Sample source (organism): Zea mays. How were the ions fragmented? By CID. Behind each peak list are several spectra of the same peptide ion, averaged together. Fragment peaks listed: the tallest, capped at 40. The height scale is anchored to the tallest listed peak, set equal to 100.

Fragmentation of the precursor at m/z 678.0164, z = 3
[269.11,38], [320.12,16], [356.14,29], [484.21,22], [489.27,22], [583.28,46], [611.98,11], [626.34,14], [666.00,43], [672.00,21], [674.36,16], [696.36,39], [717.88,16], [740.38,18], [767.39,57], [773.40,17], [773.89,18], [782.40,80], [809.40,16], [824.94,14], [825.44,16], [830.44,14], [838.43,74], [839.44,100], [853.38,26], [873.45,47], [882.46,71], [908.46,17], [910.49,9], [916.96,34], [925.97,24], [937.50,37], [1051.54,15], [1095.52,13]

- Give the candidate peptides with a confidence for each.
  SSTHAVLAAVNKPASELSSY - 99%

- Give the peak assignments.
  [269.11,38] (y2), [320.12,16] (?), [356.14,29] (y3), [484.21,22] (b5), [489.27,22] (?), [583.28,46] (b6), [611.98,11] (?), [626.34,14] (?), [666.00,43] (?), [672.00,21] (precursor-H2O+++), [674.36,16] (b14++), [696.36,39] (b7), [717.88,16] (b15++), [740.38,18] (?), [767.39,57] (b8), [773.40,17] (b16-H2O++), [773.89,18] (b16-NH3++), [782.40,80] (b16++), [809.40,16] (?), [824.94,14] (?), [825.44,16] (?), [830.44,14] (?), [838.43,74] (b9), [839.44,100] (?), [853.38,26] (y8), [873.45,47] (b18-H2O++), [882.46,71] (b18++), [908.46,17] (?), [910.49,9] (?), [916.96,34] (b19-H2O++), [925.97,24] (b19++), [937.50,37] (b10), [1051.54,15] (b11), [1095.52,13] (y10)

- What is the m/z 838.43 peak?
  m/z 838.43 corresponds to b9, i.e. the first 9 residues (SSTHAVLAA), charge 1+.

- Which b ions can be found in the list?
  b5, b6, b7, b8, b9, b10, b11, b14, b15, b16, b18 and b19.

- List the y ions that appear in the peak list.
  y2, y3, y8 and y10.